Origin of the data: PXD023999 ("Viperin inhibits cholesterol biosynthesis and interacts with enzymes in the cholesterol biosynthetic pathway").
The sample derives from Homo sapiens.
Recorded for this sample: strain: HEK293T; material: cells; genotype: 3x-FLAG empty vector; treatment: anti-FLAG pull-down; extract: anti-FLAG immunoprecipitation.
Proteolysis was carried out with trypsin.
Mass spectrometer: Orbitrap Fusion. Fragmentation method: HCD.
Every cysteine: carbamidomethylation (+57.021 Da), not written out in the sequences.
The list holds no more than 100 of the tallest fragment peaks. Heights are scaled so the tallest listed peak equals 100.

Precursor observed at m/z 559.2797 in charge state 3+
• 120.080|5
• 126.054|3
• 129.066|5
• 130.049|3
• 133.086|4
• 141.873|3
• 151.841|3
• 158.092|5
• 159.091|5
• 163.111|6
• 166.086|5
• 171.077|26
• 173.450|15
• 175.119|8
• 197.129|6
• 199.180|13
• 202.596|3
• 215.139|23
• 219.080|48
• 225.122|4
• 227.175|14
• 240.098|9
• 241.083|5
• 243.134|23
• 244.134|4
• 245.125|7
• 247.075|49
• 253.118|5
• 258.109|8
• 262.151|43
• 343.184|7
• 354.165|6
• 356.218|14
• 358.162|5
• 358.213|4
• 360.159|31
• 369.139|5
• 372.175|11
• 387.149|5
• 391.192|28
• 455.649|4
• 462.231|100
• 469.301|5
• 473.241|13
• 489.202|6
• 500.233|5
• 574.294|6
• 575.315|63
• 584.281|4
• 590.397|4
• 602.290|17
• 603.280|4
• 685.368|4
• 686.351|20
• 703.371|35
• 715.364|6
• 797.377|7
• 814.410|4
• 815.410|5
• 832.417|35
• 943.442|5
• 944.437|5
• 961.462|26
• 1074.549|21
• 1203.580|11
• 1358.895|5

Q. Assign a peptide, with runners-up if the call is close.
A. DMLLELEEQLAESR [confident, 99%]

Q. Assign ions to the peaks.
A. 462.23 [y(4)]; 575.32 [y(5)]; 247.08 [b(2)]; 219.08 [a(2)]; 262.15 [y(2)]; 703.37 [y(6)]; 832.42 [y(7)]; 360.16 [b(3)]; 391.19 [y(3)]; 961.46 [y(8)]; 215.14 [internal LE-CO]; 243.13 [internal LE]; 1074.55 [y(9)]; 686.35 [y(6)-NH3]; 602.29 [b(5)]; 356.22 [internal LLE]; 227.18 [internal LL]; 473.24 [b(4)]; 199.18 [internal LL-CO]; 1203.58 [y(10)]; 372.18 [internal ELE]; 240.10 [internal EQ-H2O]; 175.12 [y(1)]; 258.11 [internal EQ]; 343.18 [y(6)-H2O++]; 245.13 [y(2)-NH3]; 715.36 [b(6)]; 574.29 [a(5)]; 354.17 [internal ELE-H2O]; 500.23 [internal LEEQ]; 369.14 [internal EEQ-H2O]; 387.15 [internal EEQ]; 469.30 [internal LLEL]; 944.44 [y(8)-NH3]; 943.44 [y(8)-H2O]; 158.09 [y(1)-NH3]; 584.28 [b(5)-H2O]; 814.41 [y(7)-H2O]; 685.37 [y(6)-H2O]; 225.12 [internal LE-H2O]; 358.21 [internal MLL]

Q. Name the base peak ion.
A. The identity of the m/z 462.231 peak is y(4): the last 4 residues (AESR), charge 1+.